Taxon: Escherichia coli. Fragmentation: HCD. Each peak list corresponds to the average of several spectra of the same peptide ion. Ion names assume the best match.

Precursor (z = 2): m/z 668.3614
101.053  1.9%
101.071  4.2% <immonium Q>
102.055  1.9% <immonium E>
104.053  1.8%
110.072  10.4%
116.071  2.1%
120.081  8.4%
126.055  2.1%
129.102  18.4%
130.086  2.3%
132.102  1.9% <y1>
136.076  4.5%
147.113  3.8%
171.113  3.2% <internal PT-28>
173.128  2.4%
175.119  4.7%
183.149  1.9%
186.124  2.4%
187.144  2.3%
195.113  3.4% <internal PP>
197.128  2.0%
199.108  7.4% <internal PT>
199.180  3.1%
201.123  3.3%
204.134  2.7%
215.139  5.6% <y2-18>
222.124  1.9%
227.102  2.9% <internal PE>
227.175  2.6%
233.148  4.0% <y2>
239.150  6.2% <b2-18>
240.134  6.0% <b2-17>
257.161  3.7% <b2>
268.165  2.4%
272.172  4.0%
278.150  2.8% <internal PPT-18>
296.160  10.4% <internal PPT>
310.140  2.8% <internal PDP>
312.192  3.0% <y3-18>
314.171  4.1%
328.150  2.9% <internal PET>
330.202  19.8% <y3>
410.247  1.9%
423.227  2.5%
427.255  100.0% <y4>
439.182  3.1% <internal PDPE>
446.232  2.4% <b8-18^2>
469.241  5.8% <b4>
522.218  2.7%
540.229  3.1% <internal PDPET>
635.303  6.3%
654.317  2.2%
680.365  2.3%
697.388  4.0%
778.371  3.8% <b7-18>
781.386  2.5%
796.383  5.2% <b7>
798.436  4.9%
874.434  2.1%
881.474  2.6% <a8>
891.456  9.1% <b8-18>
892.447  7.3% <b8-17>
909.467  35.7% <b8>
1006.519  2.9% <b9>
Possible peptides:
* KQPDPETLPPTL, probability 99%
PTMs: none
Molecular formula: C60H98N14O20
Theoretical neutral mass: 1334.7082 Da
Backbone bonds with an ion: 7 of 11
Order not shown by the fragments: K1-Q2, P3-D4, P5-T7